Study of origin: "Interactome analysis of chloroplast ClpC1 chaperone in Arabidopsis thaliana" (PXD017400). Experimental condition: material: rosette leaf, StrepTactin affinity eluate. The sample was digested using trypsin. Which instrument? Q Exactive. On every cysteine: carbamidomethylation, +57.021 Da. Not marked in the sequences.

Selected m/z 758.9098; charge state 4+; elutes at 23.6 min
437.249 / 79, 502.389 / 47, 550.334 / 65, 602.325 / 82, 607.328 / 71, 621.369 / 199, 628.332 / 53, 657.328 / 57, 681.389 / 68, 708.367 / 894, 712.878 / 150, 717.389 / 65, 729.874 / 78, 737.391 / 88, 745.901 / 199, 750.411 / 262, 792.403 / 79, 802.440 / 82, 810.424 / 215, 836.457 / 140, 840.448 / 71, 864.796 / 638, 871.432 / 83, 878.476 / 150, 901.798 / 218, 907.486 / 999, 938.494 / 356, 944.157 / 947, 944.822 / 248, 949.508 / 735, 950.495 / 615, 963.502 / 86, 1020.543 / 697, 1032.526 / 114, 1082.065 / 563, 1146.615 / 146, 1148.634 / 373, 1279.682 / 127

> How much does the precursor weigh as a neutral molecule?
That works out to 3031.610 Da: (m/z − 1.00728) × 4.

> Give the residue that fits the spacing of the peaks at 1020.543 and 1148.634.
The separation is 128.091, consistent with lysine (K) at residue mass 128.095.

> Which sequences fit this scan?
ALQQSTLKTWAGKEENVKAAQEALYVR
Est. probability: 0.99
Competing matches: none

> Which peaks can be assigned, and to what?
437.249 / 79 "y3", 502.389 / 47 "none", 550.334 / 65 "y4", 602.325 / 82 "y16+++", 607.328 / 71 "none", 621.369 / 199 "y5", 628.332 / 53 "none", 657.328 / 57 "none", 681.389 / 68 "y12++", 708.367 / 894 "none", 712.878 / 150 "y25++++", 717.389 / 65 "none", 729.874 / 78 "none", 737.391 / 88 "y13-NH3++", 745.901 / 199 "y13++", 750.411 / 262 "y6", 792.403 / 79 "none", 802.440 / 82 "none", 810.424 / 215 "y14++", 836.457 / 140 "none", 840.448 / 71 "none", 864.796 / 638 "y23+++", 871.432 / 83 "none", 878.476 / 150 "y7", 901.798 / 218 "none", 907.486 / 999 "y24+++", 938.494 / 356 "y17++", 944.157 / 947 "none", 944.822 / 248 "none", 949.508 / 735 "y8", 950.495 / 615 "none", 963.502 / 86 "none", 1020.543 / 697 "y9", 1032.526 / 114 "none", 1082.065 / 563 "y19++", 1146.615 / 146 "none", 1148.634 / 373 "y10", 1279.682 / 127 "none"